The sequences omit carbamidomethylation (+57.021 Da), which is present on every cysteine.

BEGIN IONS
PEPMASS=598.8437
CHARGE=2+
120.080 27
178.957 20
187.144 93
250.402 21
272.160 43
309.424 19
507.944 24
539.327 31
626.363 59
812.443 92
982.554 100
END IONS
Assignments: y9 (982.554); a2 (187.144); b8 (812.443); y6 (626.363); b3 (272.160); y5 (539.327)
Top hit: TLGLWSGPLPR
Confidence: 99%
Explained intensity: 79%; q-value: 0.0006; Source protein: Ribonucleases P/MRP protein subunit POP1 (POP1, Q99575); Location: 944-954; Organism: Homo sapiens; Observed mass: 1195.673 Da; Order not shown by the fragments: T1-L2, L4-W5, G7-P8, L9-R11

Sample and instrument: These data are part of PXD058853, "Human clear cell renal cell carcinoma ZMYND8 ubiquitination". organism=Homo sapiens. Sample details: strain: HEK293T; material: cell lysate immunoprecipitate; genotype: overexpression of tagged ZMYND8, ubiquitin and SPOP. Peptides were generated by digestion with trypsin. The instrument in this experiment was LTQ Orbitrap Elite. The peak lists were processed by MaxQuant, which moves fragments of known charge to their 1+ m/z.